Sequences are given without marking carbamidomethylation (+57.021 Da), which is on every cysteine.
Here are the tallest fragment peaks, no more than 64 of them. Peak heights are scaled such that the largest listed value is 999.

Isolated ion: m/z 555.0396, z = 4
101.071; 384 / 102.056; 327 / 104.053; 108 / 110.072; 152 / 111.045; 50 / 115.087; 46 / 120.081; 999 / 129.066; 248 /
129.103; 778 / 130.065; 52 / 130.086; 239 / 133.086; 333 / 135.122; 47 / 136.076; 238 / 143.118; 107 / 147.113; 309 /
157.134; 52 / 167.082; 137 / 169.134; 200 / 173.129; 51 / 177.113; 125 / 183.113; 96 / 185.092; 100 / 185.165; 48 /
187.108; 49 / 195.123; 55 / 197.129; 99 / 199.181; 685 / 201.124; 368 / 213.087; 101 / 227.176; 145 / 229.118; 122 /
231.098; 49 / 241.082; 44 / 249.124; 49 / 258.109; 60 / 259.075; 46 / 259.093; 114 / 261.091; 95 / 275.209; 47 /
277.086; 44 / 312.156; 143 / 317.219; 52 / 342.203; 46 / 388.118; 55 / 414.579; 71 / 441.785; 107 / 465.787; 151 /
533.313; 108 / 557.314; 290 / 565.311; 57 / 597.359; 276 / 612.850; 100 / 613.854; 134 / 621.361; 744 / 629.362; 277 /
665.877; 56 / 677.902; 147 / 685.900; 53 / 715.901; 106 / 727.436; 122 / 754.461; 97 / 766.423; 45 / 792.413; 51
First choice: GAEEM[+15.9949]ETVIPVDVMRRAGIK
Confidence: good, 90%
Formula: C93H161N27O31S2; Calculated mass: 2216.1293 Da; Precursor error: -0.0 ppm; Share of listed intensity explained: 37%; Protein: Parkinson disease protein 7 homolog (Park7, Q99LX0); Position in protein: 13-32; Residues whose order the peaks leave open: G1-A2, E4-T7, P10-D12, V13-A17, G18-I19
Fragment matches:
  147.113 y1
  317.219 y3
  465.787 y8 2+
  621.361 y11 2+
  414.579 y11 3+
  677.902 y12 2+
  727.436 y13 2+
  129.066 b2
  258.109 b3
  129.103 y1-H2O
  130.086 y1-NH3
  612.850 y11-NH3 2+
  101.071 a2
  312.156 internal-PVD
  102.056 immonium E
  104.053 immonium M

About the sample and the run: Derived from Mus musculus. Sample conditions: fraction: SAX fraction pH 3. Proteolysis: trypsin. For these spectra the fragmentation method was HCD.